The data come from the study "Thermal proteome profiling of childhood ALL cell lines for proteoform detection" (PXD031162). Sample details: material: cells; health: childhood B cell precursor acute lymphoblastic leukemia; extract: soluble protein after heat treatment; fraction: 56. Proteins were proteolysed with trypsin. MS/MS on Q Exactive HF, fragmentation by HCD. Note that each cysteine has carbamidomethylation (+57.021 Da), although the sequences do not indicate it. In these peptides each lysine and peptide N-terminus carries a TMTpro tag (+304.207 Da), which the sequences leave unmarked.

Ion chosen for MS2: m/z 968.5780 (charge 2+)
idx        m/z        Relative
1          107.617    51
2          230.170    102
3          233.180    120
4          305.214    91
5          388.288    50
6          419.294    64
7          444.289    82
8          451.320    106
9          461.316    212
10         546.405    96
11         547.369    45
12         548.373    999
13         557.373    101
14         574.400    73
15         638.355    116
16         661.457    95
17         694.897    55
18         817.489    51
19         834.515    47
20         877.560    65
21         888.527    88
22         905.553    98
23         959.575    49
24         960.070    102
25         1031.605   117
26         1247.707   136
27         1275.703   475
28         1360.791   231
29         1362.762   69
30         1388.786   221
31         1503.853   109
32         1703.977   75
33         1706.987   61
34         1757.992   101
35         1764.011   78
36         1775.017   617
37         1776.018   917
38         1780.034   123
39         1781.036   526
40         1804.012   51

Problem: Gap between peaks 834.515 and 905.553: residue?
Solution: Gap: 71.038 | Match: alanine (A) | Residue mass: 71.037

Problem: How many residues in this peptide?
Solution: The peptide has 12 residues.

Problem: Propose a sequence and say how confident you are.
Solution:
1. RIPYAPSGEIPK | 99%

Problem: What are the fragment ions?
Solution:
305.21 → whole tag
451.32 → y1+
461.32 → b1+
546.41 → a2+
548.37 → y2+
557.37 → b2-NH3+
574.40 → b2+
638.36 → b9++
661.46 → y3+
694.90 → b10++
817.49 → b4-NH3+
834.52 → b4+
877.56 → a5+
888.53 → b5-NH3+
905.55 → b5+
959.58 → p-H2O++
960.07 → p-NH3++
1031.61 → y7+
1247.71 → y9-H2O+
1275.70 → b9+
1360.79 → a10+
1362.76 → y10+
1388.79 → b10+

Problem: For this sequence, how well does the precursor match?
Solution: Theory gives m/z 968.5792; the error is then -1.3 ppm.

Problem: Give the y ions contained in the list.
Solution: y1, y2, y3, y7 and y10.

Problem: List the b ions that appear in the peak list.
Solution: b1, b2, b4, b5, b9 and b10.